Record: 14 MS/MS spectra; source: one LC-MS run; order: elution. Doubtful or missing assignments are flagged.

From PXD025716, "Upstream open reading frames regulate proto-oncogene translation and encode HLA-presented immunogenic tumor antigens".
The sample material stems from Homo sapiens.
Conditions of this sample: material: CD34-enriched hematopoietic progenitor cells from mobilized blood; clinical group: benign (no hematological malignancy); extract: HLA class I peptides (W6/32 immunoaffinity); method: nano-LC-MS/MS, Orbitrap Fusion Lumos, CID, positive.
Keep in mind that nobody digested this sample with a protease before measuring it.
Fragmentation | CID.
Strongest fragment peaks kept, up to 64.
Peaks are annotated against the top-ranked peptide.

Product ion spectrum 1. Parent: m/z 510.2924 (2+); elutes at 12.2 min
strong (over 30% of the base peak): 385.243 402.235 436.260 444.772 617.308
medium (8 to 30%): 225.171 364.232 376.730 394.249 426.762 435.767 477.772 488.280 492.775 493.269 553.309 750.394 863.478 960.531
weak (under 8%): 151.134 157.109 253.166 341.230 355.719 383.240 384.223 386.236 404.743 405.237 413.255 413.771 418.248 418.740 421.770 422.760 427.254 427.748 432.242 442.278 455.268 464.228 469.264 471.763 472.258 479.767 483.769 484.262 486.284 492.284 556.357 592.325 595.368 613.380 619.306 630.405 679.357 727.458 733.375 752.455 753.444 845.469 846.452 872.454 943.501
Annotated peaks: 253.17 -> b2-NH3, 341.23 -> b3, 376.73 -> b7-NH3(2+), 385.24 -> b7(2+), 426.76 -> b8-H2O(2+), 427.25 -> b8-NH3(2+), 432.24 -> y8(2+), 435.77 -> b8(2+), 464.23 -> y4, 556.36 -> b5, 592.33 -> y5, 595.37 -> b6-H2O, 613.38 -> b6, 679.36 -> y6, 750.39 -> y7, 752.46 -> b7-NH3, 845.47 -> y8-H2O, 846.45 -> y8-NH3, 863.48 -> y8
Sequence: RLASKGRTM
Estimated confidence: 0.99
Could also be: none
PTMs: none
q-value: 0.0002
Protein's organism: Homo sapiens

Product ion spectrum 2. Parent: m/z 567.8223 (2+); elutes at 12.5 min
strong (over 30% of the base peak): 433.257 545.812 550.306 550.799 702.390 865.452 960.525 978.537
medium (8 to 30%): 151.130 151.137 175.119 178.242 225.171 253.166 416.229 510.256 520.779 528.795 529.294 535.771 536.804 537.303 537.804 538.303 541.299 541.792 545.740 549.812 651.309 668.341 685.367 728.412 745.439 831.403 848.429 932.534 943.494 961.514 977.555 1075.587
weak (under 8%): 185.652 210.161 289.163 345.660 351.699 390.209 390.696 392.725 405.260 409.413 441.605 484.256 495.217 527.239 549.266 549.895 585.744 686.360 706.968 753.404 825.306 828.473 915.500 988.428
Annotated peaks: 175.12 -> y1, 253.17 -> b2-NH3, 289.16 -> y2, 351.70 -> y6(2+), 390.21 -> y3, 405.26 -> a3, 416.23 -> b3-NH3, 433.26 -> b3, 685.37 -> y6-NH3, 702.39 -> y6, 728.41 -> b6-NH3, 745.44 -> b6, 828.47 -> b7-H2O, 848.43 -> y7-NH3, 865.45 -> y7, 932.53 -> a8, 943.49 -> b8-NH3, 960.53 -> b8, 961.51 -> y8-NH3, 978.54 -> y8
Sequence: RIYPSKTNR
Estimated confidence: 0.99
Could also be: none
PTMs: none
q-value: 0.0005
Protein's organism: Homo sapiens

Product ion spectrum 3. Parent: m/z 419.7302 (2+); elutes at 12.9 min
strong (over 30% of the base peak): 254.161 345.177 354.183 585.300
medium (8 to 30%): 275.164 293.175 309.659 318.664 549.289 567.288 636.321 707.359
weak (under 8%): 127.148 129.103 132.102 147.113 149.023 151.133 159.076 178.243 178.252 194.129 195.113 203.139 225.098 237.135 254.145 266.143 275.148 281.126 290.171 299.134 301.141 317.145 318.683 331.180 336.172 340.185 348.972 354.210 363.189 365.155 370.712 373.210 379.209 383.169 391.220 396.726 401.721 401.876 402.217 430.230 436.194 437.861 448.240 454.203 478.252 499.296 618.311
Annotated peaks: 132.10 -> y1, 159.08 -> internal-SA, 203.14 -> y2, 225.10 -> internal-HS, 237.14 -> b2-NH3, 254.16 -> b2, 266.14 -> b5-H2O(2+), 275.15 -> b5(2+), 290.17 -> y3, 309.66 -> b6-H2O(2+), 317.15 -> internal-SASA, 318.66 -> b6(2+), 345.18 -> b7-H2O(2+), 354.18 -> b7(2+), 373.21 -> b3-H2O, 383.17 -> internal-HSAS, 391.22 -> b3, 430.23 -> y5-H2O, 448.24 -> y5, 478.25 -> b4, 549.29 -> b5, 567.29 -> y6-H2O, 585.30 -> y6, 618.31 -> b6-H2O, 636.32 -> b6, 707.36 -> b7
Sequence: RPHSASAL
Estimated confidence: 0.98
Could also be: none
PTMs: none
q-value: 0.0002
Protein's organism: Homo sapiens

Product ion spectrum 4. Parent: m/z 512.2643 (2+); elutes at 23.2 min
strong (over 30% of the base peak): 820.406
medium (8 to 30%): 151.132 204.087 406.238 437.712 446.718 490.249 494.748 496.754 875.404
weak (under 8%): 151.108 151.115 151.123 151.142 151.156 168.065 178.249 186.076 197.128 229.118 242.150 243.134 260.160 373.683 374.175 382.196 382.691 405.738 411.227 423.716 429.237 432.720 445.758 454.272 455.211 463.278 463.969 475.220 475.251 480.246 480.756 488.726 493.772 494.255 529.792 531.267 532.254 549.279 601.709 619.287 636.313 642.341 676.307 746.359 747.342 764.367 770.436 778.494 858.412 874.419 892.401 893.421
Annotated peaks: 242.15 -> y2-H2O, 243.13 -> y2-NH3, 260.16 -> y2, 373.68 -> b8-H2O(2+), 374.18 -> b8-NH3(2+), 382.69 -> b8(2+), 437.71 -> b9-H2O(2+), 446.72 -> b9(2+), 475.25 -> y5, 531.27 -> b5-H2O, 532.25 -> b5-NH3, 549.28 -> b5, 619.29 -> b6-NH3, 636.31 -> b6, 676.31 -> b7-NH3, 746.36 -> b8-H2O, 747.34 -> b8-NH3, 764.37 -> b8, 874.42 -> b9-H2O, 875.40 -> b9-NH3
Sequence: QPHSVSGAQL
Estimated confidence: 0.90
Could also be: none
PTMs: none
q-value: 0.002
Protein's organism: Homo sapiens

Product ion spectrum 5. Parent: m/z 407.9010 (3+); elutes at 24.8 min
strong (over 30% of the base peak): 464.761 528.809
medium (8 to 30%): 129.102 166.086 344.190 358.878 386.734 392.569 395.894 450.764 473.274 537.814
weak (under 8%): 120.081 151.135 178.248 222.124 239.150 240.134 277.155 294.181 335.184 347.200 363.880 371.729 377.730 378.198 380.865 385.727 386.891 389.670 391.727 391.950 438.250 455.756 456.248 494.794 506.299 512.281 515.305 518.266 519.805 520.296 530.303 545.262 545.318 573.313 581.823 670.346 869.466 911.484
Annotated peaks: 120.08 -> immonium F, 166.09 -> y1, 277.16 -> y2-NH3, 294.18 -> y2, 335.18 -> b6-H2O(2+), 344.19 -> b6(2+), 347.20 -> y6(2+), 391.73 -> b7-H2O(2+), 455.76 -> b8-H2O(2+), 456.25 -> b8-NH3(2+), 464.76 -> b8(2+), 512.28 -> b4-NH3, 519.81 -> b9-H2O(2+), 520.30 -> b9-NH3(2+), 528.81 -> b9(2+), 670.35 -> b6-NH3, 911.48 -> b8-NH3
Sequence: RLRCASIQKF
Estimated confidence: 0.90
Could also be: none
PTMs: none
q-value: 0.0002
Protein's organism: Bos taurus

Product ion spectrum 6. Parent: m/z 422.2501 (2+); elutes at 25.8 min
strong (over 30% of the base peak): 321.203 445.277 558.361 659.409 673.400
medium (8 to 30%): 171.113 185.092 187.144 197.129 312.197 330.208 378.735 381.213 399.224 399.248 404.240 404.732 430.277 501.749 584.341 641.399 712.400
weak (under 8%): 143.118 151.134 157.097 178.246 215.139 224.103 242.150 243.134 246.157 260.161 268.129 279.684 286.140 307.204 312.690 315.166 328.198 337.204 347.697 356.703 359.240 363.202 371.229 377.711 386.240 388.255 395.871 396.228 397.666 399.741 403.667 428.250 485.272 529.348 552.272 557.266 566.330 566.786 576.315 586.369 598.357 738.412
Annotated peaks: 143.12 -> internal-IG-CO, 157.10 -> a2, 171.11 -> internal-IG, 185.09 -> b2, 187.14 -> internal-TI-CO, 197.13 -> internal-TI-H2O, 215.14 -> internal-TI, 242.15 -> y2-H2O, 243.13 -> y2-NH3, 260.16 -> y2, 268.13 -> b3-H2O, 279.68 -> y5(2+), 286.14 -> b3, 321.20 -> y6-H2O(2+), 330.21 -> y6(2+), 347.70 -> b7-H2O(2+), 356.70 -> b7(2+), 371.23 -> y3-NH3, 378.74 -> y7(2+), 381.21 -> b4-H2O, 388.26 -> y3, 399.22 -> b4, 428.25 -> y4-NH3, 445.28 -> y4, 558.36 -> y5, 566.33 -> b6-H2O, 584.34 -> b6, 641.40 -> y6-H2O, 659.41 -> y6, 712.40 -> b7
Sequence: SPTIGKQL
Estimated confidence: 0.99
Could also be: none
PTMs: none
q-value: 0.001
Protein's organism: Homo sapiens

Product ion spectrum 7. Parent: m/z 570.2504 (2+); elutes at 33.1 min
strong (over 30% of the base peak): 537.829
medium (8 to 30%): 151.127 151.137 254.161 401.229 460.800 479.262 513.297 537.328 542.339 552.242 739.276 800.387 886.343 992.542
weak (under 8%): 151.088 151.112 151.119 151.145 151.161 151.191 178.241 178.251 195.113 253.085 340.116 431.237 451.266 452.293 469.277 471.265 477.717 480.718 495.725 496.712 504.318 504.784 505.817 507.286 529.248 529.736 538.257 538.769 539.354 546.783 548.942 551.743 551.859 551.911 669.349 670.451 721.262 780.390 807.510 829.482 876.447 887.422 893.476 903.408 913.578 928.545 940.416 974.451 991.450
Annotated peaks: 253.09 -> y2, 254.16 -> b2, 340.12 -> y3, 401.23 -> b3, 538.26 -> precursor-CH4SO(2+), 669.35 -> b6, 721.26 -> y7-H2O, 739.28 -> y7, 800.39 -> b7, 886.34 -> y8, 887.42 -> b8, 974.45 -> b9
Sequence: RPFPGNMSSM[Oxidation]
Estimated confidence: 0.99
Could also be: none
PTMs: oxidation on M10
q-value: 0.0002
Protein's organism: Homo sapiens

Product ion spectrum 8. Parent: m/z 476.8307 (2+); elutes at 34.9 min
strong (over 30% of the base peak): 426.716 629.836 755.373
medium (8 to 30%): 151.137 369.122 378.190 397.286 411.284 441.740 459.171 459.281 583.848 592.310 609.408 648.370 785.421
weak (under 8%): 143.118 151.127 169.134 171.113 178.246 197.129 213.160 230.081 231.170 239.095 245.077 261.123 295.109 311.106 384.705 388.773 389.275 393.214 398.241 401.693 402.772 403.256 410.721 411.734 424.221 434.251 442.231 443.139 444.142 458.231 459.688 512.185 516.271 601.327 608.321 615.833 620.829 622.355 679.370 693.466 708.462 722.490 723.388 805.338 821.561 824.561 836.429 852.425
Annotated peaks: 213.16 -> y2-H2O, 231.17 -> y2, 402.77 -> b8-NH3(2+), 411.28 -> b8(2+), 722.49 -> b7, 821.56 -> b8, 824.56 -> y8
Sequence: KGKPLVVVI
Estimated confidence: 0.40
Could also be: KPGKVVLVL (prob. 0.20); something else (prob. 0.40)

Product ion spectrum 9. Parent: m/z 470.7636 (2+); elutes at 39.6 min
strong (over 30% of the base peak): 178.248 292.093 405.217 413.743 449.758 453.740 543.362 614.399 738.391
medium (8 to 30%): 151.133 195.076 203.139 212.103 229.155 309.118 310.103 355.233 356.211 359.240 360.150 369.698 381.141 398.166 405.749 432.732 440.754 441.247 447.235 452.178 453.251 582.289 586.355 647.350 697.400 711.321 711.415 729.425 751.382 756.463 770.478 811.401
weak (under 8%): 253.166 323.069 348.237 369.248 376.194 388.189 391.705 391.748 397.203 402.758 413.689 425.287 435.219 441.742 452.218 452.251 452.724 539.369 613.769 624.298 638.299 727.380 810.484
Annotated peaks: 195.08 -> b2-NH3, 203.14 -> y2, 212.10 -> b2, 309.12 -> b3-H2O, 310.10 -> b3-NH3, 356.21 -> y7-H2O(2+), 359.24 -> y3, 369.70 -> b7(2+), 381.14 -> b4-NH3, 398.17 -> b4, 405.22 -> b8(2+), 413.74 -> y8(2+), 452.18 -> b5-NH3, 543.36 -> y5, 582.29 -> b6, 614.40 -> y6, 711.42 -> y7-H2O, 729.43 -> y7, 738.39 -> b7
Sequence: NPDAALRAL
Estimated confidence: 0.99
Could also be: none
PTMs: none
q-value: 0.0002
Protein's organism: Homo sapiens

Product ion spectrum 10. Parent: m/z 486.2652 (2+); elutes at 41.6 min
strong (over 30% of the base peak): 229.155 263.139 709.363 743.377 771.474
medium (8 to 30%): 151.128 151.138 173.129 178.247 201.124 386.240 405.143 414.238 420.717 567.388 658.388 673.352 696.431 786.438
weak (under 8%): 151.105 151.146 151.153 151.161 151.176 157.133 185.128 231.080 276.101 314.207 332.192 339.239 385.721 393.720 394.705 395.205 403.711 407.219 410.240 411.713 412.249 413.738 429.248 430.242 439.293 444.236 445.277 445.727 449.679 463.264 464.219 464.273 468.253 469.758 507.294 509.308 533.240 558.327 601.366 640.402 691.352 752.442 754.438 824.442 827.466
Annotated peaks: 229.16 -> y2, 276.10 -> b3, 339.24 -> internal-KPL, 405.14 -> b4, 411.71 -> b8-H2O(2+), 414.24 -> y7(2+), 420.72 -> b8(2+), 439.29 -> y4, 533.24 -> b5, 567.39 -> y5, 696.43 -> y6, 743.38 -> b7, 827.47 -> y7
Sequence: SGMEKPLPL
Estimated confidence: 0.99
Could also be: none
PTMs: none
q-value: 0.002
Protein's organism: Homo sapiens
Looks chimeric with: TVLGGVLGQK, charge 2, m/z 486.30; its peaks: 201.12 -> b2, 314.21 -> b3, 332.19 -> y3, 445.28 -> y4, 601.37 -> y6, 640.40 -> b7, 658.39 -> y7, 771.47 -> y8

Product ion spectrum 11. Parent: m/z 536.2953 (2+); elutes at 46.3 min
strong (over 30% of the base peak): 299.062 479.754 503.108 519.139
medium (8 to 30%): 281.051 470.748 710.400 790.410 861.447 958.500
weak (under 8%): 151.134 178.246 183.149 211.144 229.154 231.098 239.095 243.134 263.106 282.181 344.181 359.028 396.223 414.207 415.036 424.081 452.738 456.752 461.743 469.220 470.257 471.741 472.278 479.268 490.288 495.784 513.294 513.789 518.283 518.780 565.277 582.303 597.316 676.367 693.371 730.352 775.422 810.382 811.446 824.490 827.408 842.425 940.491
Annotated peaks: 183.15 -> a2, 211.14 -> b2, 231.10 -> internal-TE, 243.13 -> y2-H2O, 282.18 -> b3, 344.18 -> y3-H2O, 396.22 -> b4, 461.74 -> b8-H2O(2+), 469.22 -> internal-PANW, 470.75 -> b8(2+), 472.28 -> y4-H2O, 479.75 -> y8(2+), 490.29 -> y4, 565.28 -> b5-NH3, 582.30 -> b5, 597.32 -> internal-PANWK, 676.37 -> y5, 693.37 -> b6-NH3, 710.40 -> b6, 790.41 -> y6, 811.45 -> b7, 861.45 -> y7, 940.49 -> b8, 958.50 -> y8
Sequence: IPANWKTEL
Estimated confidence: 0.99
Could also be: none
PTMs: none
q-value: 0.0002
Protein's organism: Homo sapiens

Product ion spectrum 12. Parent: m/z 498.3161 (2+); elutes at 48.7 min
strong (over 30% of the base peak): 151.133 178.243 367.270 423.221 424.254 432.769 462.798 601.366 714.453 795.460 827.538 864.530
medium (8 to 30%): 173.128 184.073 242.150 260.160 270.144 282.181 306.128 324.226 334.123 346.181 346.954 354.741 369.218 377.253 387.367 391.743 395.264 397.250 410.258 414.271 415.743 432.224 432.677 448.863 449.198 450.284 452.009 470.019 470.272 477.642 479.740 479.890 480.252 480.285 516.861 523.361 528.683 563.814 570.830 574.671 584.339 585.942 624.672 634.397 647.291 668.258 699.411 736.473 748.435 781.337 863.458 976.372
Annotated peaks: 242.15 -> y2-H2O, 260.16 -> y2, 282.18 -> b3, 324.23 -> internal-PLL, 367.27 -> a4, 377.25 -> b4-H2O, 395.26 -> b4, 414.27 -> y7(2+), 424.25 -> b8-NH3(2+), 432.77 -> b8(2+), 462.80 -> y8(2+), 470.27 -> internal-KNVQ, 523.36 -> b5, 584.34 -> y5-NH3, 601.37 -> y5, 714.45 -> y6, 736.47 -> b7, 827.54 -> y7, 864.53 -> b8
Sequence: APLLKNVQL
Estimated confidence: 0.99
Could also be: none
PTMs: none
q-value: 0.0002
Protein's organism: Homo sapiens

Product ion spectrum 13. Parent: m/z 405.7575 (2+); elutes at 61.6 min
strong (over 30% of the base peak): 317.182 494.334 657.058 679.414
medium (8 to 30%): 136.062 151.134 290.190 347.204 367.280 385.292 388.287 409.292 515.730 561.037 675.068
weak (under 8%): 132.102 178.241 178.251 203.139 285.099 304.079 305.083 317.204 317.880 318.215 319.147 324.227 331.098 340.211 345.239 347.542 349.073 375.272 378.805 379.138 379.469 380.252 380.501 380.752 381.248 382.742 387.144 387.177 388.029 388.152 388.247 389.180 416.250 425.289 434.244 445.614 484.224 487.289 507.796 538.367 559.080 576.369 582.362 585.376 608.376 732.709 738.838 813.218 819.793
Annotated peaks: 132.10 -> y1, 203.14 -> y2, 317.18 -> y4, 324.23 -> b3, 381.25 -> internal-PIAV, 416.25 -> y5, 487.29 -> y6, 494.33 -> b5, 608.38 -> b7, 679.41 -> b8
Sequence: IPIAVGGAL
Estimated confidence: 0.95
Could also be: none
PTMs: none
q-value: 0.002
Protein's organism: Homo sapiens

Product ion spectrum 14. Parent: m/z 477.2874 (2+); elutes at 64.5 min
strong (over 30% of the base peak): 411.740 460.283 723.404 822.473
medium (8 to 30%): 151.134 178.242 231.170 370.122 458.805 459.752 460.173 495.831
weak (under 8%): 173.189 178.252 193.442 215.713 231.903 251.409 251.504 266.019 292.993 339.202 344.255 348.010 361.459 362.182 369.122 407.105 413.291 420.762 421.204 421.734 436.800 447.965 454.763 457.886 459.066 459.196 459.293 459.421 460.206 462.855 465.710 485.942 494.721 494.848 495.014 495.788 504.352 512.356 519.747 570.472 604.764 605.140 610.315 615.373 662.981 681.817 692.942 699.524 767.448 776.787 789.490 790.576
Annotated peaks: 231.17 -> y2, 339.20 -> b3, 344.26 -> y3, 610.32 -> b6, 615.37 -> y6, 723.40 -> b7, 822.47 -> b8
Sequence: LPQPSSIVL
Estimated confidence: 0.95
Could also be: none
PTMs: none
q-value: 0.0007
Protein's organism: Homo sapiens